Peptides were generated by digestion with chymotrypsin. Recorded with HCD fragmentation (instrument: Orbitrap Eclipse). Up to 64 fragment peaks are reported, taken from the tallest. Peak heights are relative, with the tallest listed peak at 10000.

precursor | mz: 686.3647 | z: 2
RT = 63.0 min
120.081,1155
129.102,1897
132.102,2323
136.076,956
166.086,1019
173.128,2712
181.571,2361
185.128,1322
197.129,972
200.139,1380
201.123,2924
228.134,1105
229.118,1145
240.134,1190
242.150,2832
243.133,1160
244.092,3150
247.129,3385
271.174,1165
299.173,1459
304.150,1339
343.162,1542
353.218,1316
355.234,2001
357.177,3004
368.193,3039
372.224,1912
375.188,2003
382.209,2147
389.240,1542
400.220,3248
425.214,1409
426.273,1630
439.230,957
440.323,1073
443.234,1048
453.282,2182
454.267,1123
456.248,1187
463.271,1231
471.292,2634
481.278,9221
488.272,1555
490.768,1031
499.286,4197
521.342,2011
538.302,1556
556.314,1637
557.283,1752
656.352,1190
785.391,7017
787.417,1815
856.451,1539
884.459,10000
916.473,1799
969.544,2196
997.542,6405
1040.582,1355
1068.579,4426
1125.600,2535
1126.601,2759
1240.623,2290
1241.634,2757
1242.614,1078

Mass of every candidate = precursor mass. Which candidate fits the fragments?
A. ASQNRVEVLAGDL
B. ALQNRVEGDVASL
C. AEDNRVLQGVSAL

Option A.

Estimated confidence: high, 98%
Peak assignments: 884.459 b8 | 785.391 b7 | 997.542 b9 | 1068.579 b10 | 247.129 y2 | 244.092 int. AGD | 357.177 y4-H2O | 242.150 int. LAG | 1126.601 b11 13C | 1241.634 b12 13C | 1125.600 b11 | 132.102 y1 | 1240.623 b12 | 969.544 a9 | 375.188 y4 | 557.283 b5 | 488.272 y5 | 1040.582 a10 | 304.150 y3 | 656.352 b6 | 229.118 y2-H2O